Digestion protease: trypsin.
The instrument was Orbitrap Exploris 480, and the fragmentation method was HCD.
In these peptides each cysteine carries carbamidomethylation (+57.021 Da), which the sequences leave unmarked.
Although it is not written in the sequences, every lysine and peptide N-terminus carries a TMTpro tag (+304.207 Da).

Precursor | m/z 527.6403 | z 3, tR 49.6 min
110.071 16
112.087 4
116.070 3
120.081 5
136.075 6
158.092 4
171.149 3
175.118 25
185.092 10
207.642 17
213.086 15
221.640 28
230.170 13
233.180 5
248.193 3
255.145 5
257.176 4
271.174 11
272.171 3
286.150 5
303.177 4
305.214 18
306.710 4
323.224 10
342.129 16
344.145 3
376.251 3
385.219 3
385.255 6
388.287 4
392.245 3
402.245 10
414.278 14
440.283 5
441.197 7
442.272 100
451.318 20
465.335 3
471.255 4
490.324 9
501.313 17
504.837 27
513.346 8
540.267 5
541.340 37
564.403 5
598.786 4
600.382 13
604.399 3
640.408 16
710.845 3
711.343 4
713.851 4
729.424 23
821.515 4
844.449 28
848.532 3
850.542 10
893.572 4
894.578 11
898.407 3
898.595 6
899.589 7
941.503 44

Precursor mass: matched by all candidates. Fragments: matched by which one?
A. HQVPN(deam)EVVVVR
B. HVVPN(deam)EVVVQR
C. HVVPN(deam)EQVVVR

B = HVVPN(deam)EVVVQR.

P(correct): 0.99
Annotated peaks: 110.071 is imm(H) | 112.087 is imm(R-NH3) | 158.092 is y1-NH3 | 175.118 is y1 | 185.092 is PN(deam)-CO internal | 213.086 is PN(deam) internal | 221.640 is b1++ | 271.174 is b2++ | 286.150 is y2-NH3 | 303.177 is y2 | 305.214 is tag ion | 342.129 is PN(deam)E internal | 344.145 is N(deam)EV internal | 385.219 is y3-NH3 | 402.245 is y3 | 414.278 is a1 | 441.197 is VPN(deam)E internal | 442.272 is b1 | 471.255 is y8++ | 501.313 is y4 | 513.346 is a2 | 540.267 is PN(deam)EVV internal | 541.340 is b2 | 600.382 is y5 | 640.408 is b3 | 729.424 is y6 | 844.449 is y7 | 941.503 is y8